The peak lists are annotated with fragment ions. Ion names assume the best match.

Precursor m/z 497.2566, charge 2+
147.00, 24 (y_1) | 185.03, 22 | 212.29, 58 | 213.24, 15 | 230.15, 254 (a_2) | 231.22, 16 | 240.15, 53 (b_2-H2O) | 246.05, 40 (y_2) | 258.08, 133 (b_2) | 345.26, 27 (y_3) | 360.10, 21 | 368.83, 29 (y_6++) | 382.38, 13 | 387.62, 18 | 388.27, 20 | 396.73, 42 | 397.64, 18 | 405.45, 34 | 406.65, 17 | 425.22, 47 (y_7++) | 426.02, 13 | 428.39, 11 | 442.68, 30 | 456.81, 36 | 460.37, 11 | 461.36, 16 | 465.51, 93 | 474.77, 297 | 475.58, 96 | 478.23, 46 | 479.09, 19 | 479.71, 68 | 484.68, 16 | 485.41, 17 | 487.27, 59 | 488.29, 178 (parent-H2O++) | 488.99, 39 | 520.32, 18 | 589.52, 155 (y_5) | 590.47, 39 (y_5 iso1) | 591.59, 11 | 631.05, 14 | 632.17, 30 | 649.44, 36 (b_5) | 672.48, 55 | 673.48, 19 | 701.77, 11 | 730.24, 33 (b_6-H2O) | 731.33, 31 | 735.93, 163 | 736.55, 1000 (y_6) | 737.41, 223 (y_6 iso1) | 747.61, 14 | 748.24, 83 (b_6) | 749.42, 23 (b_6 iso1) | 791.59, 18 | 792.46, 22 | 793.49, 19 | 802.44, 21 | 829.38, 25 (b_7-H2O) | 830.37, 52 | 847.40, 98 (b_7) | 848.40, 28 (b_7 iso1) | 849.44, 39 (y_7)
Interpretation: [Carbamidomethyl]-SLM[Oxidation]DEVVK
P(correct): 0.65
Precursor neutral mass: 992.499 Da

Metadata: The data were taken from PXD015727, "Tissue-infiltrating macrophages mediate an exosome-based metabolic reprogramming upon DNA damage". Taxon: Mus musculus. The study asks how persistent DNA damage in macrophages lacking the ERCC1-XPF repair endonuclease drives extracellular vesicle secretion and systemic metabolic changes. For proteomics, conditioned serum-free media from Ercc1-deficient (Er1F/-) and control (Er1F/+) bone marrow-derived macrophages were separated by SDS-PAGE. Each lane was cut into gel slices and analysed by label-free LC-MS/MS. Sample conditions: run type: fraction series; material: bone marrow-derived macrophage conditioned medium; medium: serum-free medium; time: 24 hours culture; extract: SDS-PAGE gel slices, in-gel trypsin digest. Peptides were produced with trypsin as the protease. Acquisition instrument: LTQ Orbitrap. MS2 resolution: low (0.5 m/z tolerance).